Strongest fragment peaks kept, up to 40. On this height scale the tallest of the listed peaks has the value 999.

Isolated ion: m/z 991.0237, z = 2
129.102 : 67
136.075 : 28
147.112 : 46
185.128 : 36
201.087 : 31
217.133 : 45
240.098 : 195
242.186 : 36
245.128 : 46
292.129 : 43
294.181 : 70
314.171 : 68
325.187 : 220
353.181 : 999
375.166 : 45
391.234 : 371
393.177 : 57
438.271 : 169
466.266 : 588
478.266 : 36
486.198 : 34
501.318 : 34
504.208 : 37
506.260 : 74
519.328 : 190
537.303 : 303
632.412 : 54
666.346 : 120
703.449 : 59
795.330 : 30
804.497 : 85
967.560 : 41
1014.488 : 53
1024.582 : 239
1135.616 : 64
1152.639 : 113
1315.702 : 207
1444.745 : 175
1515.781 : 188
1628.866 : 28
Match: [-17.0265]-QQLLAEYQGYTALKPFK
Confidence: 0.99
Close rivals: -
Modifications: cyclisation to pyroglutamate on the N-terminus
Molecular formula: C94H141N21O26
Calculated monoisotopic mass: 1980.0357 Da
Precursor mass error: -1.4 ppm
Intensity explained: 95%
Cleavages seen: 15 of 16
Precursor neutral mass: 1980.033 Da
Stretches of unproven order: Q1-Q2
Peak annotations:
129.102 : 67 <y1-H2O>
136.075 : 28 <Y immonium>
147.112 : 46 <y1>
185.128 : 36 <int(LA)>
201.087 : 31 <int(AE)>
217.133 : 45 <int(PF-CO)>
240.098 : 195 <b2>
242.186 : 36 <int(LK)>
245.128 : 46 <int(PF)>
292.129 : 43 <int(YQ)>
294.181 : 70 <y2>
314.171 : 68 <int(LAE)>
325.187 : 220 <a3>
353.181 : 999 <b3>
375.166 : 45 <?>
391.234 : 371 <y3>
393.177 : 57 <int(GYTA)>
438.271 : 169 <a4>
466.266 : 588 <b4>
478.266 : 36 <?>
486.198 : 34 <?>
501.318 : 34 <y4-H2O>
504.208 : 37 <?>
506.260 : 74 <?>
519.328 : 190 <y4>
537.303 : 303 <b5>
632.412 : 54 <y5>
666.346 : 120 <b6>
703.449 : 59 <y6>
795.330 : 30 <?>
804.497 : 85 <y7>
967.560 : 41 <y8>
1014.488 : 53 <b9>
1024.582 : 239 <y9>
1135.616 : 64 <y10-NH3>
1152.639 : 113 <y10>
1315.702 : 207 <y11>
1444.745 : 175 <y12>
1515.781 : 188 <y13>
1628.866 : 28 <y14>

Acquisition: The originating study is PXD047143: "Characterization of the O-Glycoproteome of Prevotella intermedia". The material is from Prevotella intermedia ATCC 25611 = DSM 20706. The sample: strain: ATCC 25611. Digested with trypsin. Instrument for these spectra: Orbitrap Fusion Lumos.